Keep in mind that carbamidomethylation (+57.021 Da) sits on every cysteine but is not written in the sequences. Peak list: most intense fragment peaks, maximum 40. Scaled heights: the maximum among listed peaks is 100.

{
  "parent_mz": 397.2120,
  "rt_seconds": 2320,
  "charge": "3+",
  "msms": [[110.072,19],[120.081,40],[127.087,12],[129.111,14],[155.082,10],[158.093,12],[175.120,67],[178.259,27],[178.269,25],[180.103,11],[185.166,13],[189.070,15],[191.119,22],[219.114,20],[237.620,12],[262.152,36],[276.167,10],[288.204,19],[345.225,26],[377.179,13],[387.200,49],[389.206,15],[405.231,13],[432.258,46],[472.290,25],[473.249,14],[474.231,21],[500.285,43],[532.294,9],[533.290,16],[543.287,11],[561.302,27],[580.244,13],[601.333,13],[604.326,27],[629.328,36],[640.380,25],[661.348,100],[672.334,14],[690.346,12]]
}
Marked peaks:
mz,ion
175.12,y1 +R
288.20,y2 +I
345.23,y3 +G
432.26,y4 +S
561.30,y5 +E
690.35,y6 +E
387.20,b3 +RET
500.29,b4 +L
629.33,b5 +E
158.09,y1-17
543.29,y5-18
672.33,y6-18
472.29,a4
601.33,a5
Plausible peptides:
1) RETLEESGIR [near certain, 99%]
Modified residues: none | Formula: C48H84N16O19 | Theoretical neutral mass: 1188.6099 Da | Matched intensity: 42% | Bond coverage: 7 of 9 | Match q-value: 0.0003 | Source protein: NAD(+) diphosphatase (RHE_CH00128, Q2KDY3) | Neutral mass: 1188.614 Da | Stretches of unproven order: R1-T3

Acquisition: The sample analysed here came from Rhizobium etli CFN 42. Sample details: strain: CFN42; material: bacteroids from root nodules; setting: symbiosis with Phaseolus vulgaris; time: 18 days post-inoculation. Proteolytic enzyme: trypsin. Spectra from LTQ, fragmentation method HCD.